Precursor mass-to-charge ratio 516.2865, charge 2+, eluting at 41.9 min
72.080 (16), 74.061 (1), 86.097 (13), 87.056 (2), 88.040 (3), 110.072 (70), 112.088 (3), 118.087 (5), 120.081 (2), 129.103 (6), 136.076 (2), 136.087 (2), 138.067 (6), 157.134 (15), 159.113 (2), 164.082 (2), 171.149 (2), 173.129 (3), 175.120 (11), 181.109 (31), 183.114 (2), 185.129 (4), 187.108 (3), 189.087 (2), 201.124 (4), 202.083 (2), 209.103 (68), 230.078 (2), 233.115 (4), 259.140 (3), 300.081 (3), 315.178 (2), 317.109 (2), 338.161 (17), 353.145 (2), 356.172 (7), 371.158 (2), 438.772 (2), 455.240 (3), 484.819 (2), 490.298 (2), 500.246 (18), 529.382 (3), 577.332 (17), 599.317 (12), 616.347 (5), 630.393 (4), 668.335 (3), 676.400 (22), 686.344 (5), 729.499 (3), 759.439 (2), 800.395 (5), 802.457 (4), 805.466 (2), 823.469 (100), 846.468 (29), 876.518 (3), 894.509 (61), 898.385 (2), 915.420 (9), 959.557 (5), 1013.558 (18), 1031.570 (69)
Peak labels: 175.120 y1 | 490.298 y4 | 577.332 y5 | 676.400 y6 | 823.469 y7 | 894.509 y8 | 209.103 b2 | 356.172 b3 | 455.240 b4 | 259.140 y2-NH3 | 338.161 b3-H2O | 181.109 a2 | 1031.570 parent | 159.113 internal VS-CO | 187.108 internal VS | 189.087 internal ST | 72.080 imm. V | 74.061 imm. T | 86.097 imm. L/I | 110.072 imm. H | 112.088 imm. R-NH3 | 120.081 imm. F
Candidate sequences:
* HAFVSTLTR [almost certain, 99%]
Modifications: none
Formula: C46H74N14O13
Precursor error: +2.4 ppm
Explained intensity: 71%
Bonds covered: 6 of 8
Observed mass: 1030.558 Da

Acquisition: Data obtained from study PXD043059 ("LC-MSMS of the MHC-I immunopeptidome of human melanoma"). Sample organism: Homo sapiens. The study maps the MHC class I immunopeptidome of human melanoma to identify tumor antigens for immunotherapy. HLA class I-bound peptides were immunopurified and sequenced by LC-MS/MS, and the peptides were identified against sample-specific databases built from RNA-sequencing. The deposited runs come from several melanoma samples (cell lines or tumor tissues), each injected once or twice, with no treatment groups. Recorded for this sample: extract: MHC class I immunoprecipitated peptides. Protease: none. Mass spectrometer: orbitrap.